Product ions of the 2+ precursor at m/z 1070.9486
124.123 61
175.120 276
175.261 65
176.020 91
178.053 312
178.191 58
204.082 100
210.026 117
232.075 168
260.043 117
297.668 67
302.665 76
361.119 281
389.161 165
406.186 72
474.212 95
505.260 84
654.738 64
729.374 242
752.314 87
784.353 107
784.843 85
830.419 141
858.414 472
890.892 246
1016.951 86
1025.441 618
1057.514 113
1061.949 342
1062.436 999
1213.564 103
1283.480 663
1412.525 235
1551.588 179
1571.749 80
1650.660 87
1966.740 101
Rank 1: C(+57.02)AELVREPGC(+57.02)GC(+57.02)C(+57.02)SVC(+57.02)AR (0.90)
Monoisotopic mass: 2139.8741 Da
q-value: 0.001
Observed mass: 2139.883 Da
Order not shown by the fragments: C1-A2, L4-R6, P8-C12, C13-S14, C16-A17
Marked peaks:
mz,ion
175.120,y_1
204.082,a_2
232.075,b_2
361.119,b_3
389.161,y_3-17
406.186,y_3
505.260,y_4
729.374,b_6
752.314,y_6
830.419,a_7
858.414,b_7
890.892,y_15(2+)
1061.949,precursor-18(2+)
1062.436,precursor-17(2+)
1283.480,y_11
1412.525,y_12
1551.588,y_13-17
1650.660,y_14-17

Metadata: Taxon: Homo sapiens. Sample conditions: material: conditioned medium; extract: GFP-trap immunoprecipitation after DTBP cross-linking. Digested with trypsin. MS instrument: Q Exactive HF | fragmentation: HCD.